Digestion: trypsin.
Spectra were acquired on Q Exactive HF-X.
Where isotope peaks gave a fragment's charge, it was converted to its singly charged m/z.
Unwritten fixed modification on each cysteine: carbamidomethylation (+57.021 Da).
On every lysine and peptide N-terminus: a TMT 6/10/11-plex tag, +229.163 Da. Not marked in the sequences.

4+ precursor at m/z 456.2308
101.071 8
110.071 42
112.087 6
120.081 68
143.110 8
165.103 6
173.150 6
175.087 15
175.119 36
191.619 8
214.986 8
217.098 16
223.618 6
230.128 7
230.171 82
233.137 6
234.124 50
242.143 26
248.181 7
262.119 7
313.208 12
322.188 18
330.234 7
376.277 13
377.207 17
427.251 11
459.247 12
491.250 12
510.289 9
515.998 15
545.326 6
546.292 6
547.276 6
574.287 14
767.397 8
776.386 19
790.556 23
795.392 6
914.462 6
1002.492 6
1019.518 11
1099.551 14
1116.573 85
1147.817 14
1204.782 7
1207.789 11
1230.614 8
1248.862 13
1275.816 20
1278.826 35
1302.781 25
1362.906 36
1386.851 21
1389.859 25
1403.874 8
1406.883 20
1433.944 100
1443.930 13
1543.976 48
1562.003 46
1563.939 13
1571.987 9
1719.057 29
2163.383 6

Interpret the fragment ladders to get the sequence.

Charge 4+ and m/z 456.2308 put the neutral mass of the precursor at 1820.894 Da.

y series, read from the C-terminus, starting from water plus a proton (19.018):
y1 175.119: +156.101 = R
y2 322.188: +147.069 = F
y3 459.247: +137.059 = H
y? 776.386: +317.139 = perhaps M + W (order unknown)
y? 1019.518: +243.132 = perhaps R + S (order unknown)
y? 1116.573: +97.055 = P
y? 1230.614: +114.041 = N
Spacing between the final y ion and MH+: 591.29 = a gap of unknown composition

For the b series, read from the N-terminus and start from a proton (1.007):
b1 377.207: +376.200 = M(+15.99) with the terminal +229.16
b2 491.250: +114.043 = N

Given the precursor mass, the b ion at 491.250 and the y ion at 1230.614 break bonds that are 101.04 apart: T

These steps get as far as M[+15.9949]NTNP[243.132 Da][317.139 Da]HFR, leaving the gaps open.

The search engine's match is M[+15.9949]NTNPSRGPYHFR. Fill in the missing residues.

243.132 Da is SR, whose residues add up to 243.133.
317.139 Da is GPY, whose residues add up to 317.138.
Peptide mass: 1820.894 Da (calculated).

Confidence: 99%
Peak annotations: H immonium 110.071; R-NH3 immonium 112.087; F immonium 120.081; y(1)+ 175.119; y(3)++ 230.128; intact tag 230.171; y(2)+ 322.188; b(1)+ 377.207; b(2)-CH4SO+ 427.251; y(3)+ 459.247; b(2)+ 491.250; b(3)-H2O+ 574.287; y(6)+ 776.386; y(8)-NH3+ 1002.492; y(8)+ 1019.518; y(9)-NH3+ 1099.551; y(9)+ 1116.573; y(10)+ 1230.614